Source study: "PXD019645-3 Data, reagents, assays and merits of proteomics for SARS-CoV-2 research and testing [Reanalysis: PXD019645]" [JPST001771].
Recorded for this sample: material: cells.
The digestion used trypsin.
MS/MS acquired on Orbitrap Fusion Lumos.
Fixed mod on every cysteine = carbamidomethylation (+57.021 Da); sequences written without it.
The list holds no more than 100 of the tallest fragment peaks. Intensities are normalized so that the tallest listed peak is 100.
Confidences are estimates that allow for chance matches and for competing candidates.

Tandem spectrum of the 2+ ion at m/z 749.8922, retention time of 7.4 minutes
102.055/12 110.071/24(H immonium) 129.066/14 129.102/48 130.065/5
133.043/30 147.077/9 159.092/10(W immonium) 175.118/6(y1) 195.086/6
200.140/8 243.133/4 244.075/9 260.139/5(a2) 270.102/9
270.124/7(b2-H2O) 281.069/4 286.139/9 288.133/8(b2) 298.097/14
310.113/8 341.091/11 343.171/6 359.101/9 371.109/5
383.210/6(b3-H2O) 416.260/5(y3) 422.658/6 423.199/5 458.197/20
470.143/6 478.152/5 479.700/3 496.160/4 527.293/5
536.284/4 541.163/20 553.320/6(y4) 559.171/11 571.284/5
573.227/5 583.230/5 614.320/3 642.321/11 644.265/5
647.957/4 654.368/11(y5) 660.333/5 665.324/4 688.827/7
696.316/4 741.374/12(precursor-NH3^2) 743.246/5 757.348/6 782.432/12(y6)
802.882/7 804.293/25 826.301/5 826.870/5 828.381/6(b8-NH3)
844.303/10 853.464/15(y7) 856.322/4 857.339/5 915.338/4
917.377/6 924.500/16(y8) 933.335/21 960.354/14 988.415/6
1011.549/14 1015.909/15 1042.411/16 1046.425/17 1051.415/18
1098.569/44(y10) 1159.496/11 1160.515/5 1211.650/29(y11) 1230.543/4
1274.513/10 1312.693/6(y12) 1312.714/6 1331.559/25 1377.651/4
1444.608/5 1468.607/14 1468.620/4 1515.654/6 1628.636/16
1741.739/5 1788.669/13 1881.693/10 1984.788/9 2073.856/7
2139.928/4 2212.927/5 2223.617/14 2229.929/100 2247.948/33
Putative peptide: WTLSSAAQTHQLR
Confidence: 0.99
Formula: C65H103N21O20 | Precursor error: +0.7 ppm | Intensity explained: 21% | Bond coverage: 10 of 12 | Observed mass: 1497.770 Da | Order taken from the database: Q11-L12